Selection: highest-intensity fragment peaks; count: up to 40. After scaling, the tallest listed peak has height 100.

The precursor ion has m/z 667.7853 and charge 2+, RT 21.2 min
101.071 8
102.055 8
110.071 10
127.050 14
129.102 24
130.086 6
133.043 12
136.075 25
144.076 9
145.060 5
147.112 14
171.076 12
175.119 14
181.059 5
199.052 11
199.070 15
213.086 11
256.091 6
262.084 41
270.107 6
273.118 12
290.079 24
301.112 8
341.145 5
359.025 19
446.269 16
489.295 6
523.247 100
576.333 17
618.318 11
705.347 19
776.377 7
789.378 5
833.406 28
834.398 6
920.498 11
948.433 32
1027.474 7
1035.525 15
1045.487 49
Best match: C[+57.0215]EPN[+0.9840]GASGDLTGR [secure]
Modified residues: carbamidomethylation on C1 and deamidation on N4; Formula: C51H83N17O23S; Theoretical neutral mass: 1333.5568 Da; Mass error: -0.6 ppm; Explained intensity: 63%; Cleavages seen: 7 of 12; Protein match: Uncharacterized protein (PTTT1_LOCUS44414, A0A8J9T4B6); Location: 190-202; Taxon: Phaeodactylum tricornutum; Order not shown by the fragments: C1-E2, G5-A6, G8-D9, L10-G12
Explained peaks: 523.25 = y11 2+ | 1045.49 = y11 | 262.08 = a2 | 948.43 = y10 | 833.41 = y9 | 290.08 = b2 | 705.35 = y7 | 446.27 = y4 | 175.12 = y1 | 127.05 = int. SG-H2O | 273.12 = int. GASG | 133.04 = a1 | 213.09 = int. PN[+0.9840] | 618.32 = y6 | 102.06 = imm(E) | 1027.47 = y11-H2O | 270.11 = int. PN[+0.9840]G | 145.06 = int. SG | 341.15 = int. PN[+0.9840]GA

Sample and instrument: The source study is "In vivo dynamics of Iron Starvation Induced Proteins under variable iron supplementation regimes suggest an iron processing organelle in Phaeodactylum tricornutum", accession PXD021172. Species: Phaeodactylum tricornutum. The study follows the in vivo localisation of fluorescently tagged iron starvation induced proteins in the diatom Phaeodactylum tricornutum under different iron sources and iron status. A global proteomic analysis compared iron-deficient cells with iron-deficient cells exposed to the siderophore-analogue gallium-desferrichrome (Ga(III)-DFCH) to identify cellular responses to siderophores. Sample details: material: cells. Digestion was done with trypsin. Spectrometer: Q Exactive Plus.